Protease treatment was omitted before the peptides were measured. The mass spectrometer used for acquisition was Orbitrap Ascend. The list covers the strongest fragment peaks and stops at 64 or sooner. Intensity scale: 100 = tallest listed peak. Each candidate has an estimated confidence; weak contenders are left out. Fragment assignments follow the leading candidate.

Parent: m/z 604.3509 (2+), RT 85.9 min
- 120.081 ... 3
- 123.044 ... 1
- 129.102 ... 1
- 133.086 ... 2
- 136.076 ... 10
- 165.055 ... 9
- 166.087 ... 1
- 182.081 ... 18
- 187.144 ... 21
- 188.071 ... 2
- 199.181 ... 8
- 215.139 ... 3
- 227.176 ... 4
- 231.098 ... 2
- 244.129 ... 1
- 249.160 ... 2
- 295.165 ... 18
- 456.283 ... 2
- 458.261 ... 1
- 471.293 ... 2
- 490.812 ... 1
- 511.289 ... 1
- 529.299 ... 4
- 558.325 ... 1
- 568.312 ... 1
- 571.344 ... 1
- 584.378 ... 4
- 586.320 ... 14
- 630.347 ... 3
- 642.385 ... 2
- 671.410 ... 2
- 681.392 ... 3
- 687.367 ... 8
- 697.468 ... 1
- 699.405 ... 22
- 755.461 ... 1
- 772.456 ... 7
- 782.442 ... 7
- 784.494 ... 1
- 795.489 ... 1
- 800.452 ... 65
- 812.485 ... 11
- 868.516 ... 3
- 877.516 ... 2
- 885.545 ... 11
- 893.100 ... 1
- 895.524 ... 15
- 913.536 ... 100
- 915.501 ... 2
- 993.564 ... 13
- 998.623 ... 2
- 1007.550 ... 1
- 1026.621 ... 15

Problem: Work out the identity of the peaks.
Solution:
m/z 182.081: y1 +Y
m/z 295.165: y2 +L
m/z 993.564: y9
m/z 215.139: b2 +TI
m/z 458.261: b4 +DK
m/z 529.299: b5 +A
m/z 630.347: b6 +T
m/z 687.367: b7 +G
m/z 800.452: b8 +I
m/z 913.536: b9 +L
m/z 1026.621: b10 +L
m/z 511.289: b5-H2O
m/z 782.442: b8-H2O
m/z 895.524: b9-H2O
m/z 187.144: a2
m/z 772.456: a8
m/z 885.545: a9
m/z 998.623: a10
m/z 199.181: IL-CO internal
m/z 227.176: IL internal
m/z 244.129: DK internal
m/z 136.076: immonium Y

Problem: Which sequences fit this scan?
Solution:
* TIDKATGILLY	0.99